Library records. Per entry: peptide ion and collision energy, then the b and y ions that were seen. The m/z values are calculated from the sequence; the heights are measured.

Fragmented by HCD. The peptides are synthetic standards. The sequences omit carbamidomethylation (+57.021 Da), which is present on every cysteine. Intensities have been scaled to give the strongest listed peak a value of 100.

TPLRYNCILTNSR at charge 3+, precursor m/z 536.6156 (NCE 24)
175.119	1	y1
199.108	4	b2
234.650	1	b4^2+
239.124	2	y4^2+
262.151	1	y2
295.666	7	y5^2+
312.192	1	b3
316.182	1	b5^2+
352.208	1	y6^2+
373.203	4	b6^2+
376.194	9	y3
432.224	3	y7^2+
453.219	46	b7^2+
468.293	2	b4
477.242	57	y4
489.245	1	y8^2+
509.761	24	b8^2+
566.303	8	b9^2+
570.777	1	y9^2+
590.326	100	y5
616.826	1	b10^2+
631.356	1	b5
648.828	5	y10^2+
703.410	12	y6
705.370	25	y11^2+
745.399	5	b6
753.896	15	y12^2+
863.440	2	y7
905.430	17	b7
977.483	1	y8
1018.514	9	b8
1131.598	1	b9

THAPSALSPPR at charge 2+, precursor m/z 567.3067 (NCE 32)
175.119	2	y1
239.114	76	b2
272.172	1	y2
310.151	58	b3
369.224	6	y3
412.735	3	y8^2+
448.253	1	y9^2+
456.257	5	y4
494.236	1	b5
516.783	5	y10^2+
565.273	1	b6
569.341	3	y5
640.378	2	y6
678.357	1	b7
727.410	5	y7
765.389	1	b8
824.462	100	y8
895.500	54	y9
959.495	1	b10

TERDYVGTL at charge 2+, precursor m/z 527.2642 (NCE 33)
132.102	55	y1
231.098	3	b2
233.150	39	y2
251.616	1	b4^2+
290.171	5	y3
333.148	2	b5^2+
382.682	1	b6^2+
387.199	6	b3
461.717	4	b8^2+
502.226	25	b4
665.289	65	b5
764.357	100	b6
821.379	100	b7
922.427	41	b8

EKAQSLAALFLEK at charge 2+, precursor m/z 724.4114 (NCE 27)
147.113	15	y1
258.145	26	b2
276.155	19	y2
329.182	32	b3
389.239	19	y3
400.219	1	b8^2+
456.761	4	b9^2+
457.241	14	b4
530.295	3	b10^2+
536.308	27	y4
544.273	5	b5
586.837	2	b11^2+
649.392	17	y5
651.359	3	b12^2+
657.357	9	b6
659.890	29	y12^2+
720.429	29	y6
728.394	6	b7
791.466	52	y7
799.431	7	b8
904.550	28	y8
912.515	11	b9
991.582	74	y9
1059.583	13	b10
1119.641	41	y10
1172.667	11	b11
1190.678	100	y11
1301.710	9	b12

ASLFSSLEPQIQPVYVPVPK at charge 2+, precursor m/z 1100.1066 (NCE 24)
244.166	63	y2
272.160	9	b3
419.229	5	b4
440.287	100	y4
539.355	35	y5
702.419	11	y6
706.377	11	b7
835.420	8	b8
898.540	42	y8
1026.598	9	y9
1301.674	18	b12
1493.836	21	y13
1660.858	8	b15
1759.927	14	b16